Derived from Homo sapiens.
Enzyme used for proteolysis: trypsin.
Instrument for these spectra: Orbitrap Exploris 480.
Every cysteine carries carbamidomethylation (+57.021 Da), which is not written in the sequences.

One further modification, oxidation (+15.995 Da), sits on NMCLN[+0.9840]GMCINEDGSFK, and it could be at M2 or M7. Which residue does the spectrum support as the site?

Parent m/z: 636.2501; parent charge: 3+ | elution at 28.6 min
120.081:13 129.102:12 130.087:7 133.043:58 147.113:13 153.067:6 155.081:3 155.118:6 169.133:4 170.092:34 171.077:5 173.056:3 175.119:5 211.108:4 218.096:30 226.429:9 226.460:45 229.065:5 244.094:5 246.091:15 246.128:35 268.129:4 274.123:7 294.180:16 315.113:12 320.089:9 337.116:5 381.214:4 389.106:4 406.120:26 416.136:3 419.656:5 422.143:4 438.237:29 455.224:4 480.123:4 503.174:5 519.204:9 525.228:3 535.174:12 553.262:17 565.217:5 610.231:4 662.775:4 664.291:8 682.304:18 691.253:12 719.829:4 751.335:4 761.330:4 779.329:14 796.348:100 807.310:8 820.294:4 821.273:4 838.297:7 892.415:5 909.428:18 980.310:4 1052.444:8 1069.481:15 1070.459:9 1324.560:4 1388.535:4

What is seen for b2 at 246.091, b3 at 406.120 and b6 at 691.253 fits M7 and does not fit M2. The site turns out to be M7: NMCLN[+0.9840]GM[+15.9949]CINEDGSFK.

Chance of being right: 98%
Labelled peaks: 120.081 (Imm-F) | 129.102 (y1-H2O) | 130.087 (y1-NH3) | 133.043 (Imm-C(cam)) | 147.113 (y1) | 173.056 (int N[+0.9840]G) | 211.108 (y4-NH3++) | 218.096 (a2) | 229.065 (b2-NH3) | 244.094 (int NE) | 246.091 (b2) | 246.128 (int CL-CO) | 268.129 (y5-H2O++) | 274.123 (int CL) | 294.180 (y2) | 320.089 (int N[+0.9840]GM[+15.9949]) | 381.214 (y3) | 406.120 (b3) | 438.237 (y4) | 455.224 (y8++) | 480.123 (int N[+0.9840]GM[+15.9949]C) | 519.204 (b4) | 553.262 (y5) | 664.291 (y6-H2O) | 682.304 (y6) | 691.253 (b6) | 779.329 (y7-NH3) | 796.348 (y7) | 820.294 (b7-H2O) | 821.273 (b7-NH3) | 838.297 (b7) | 892.415 (y8-NH3) | 909.428 (y8) | 980.310 (b8-H2O) | 1052.444 (y9-NH3) | 1069.481 (y9) | 1388.535 (y12)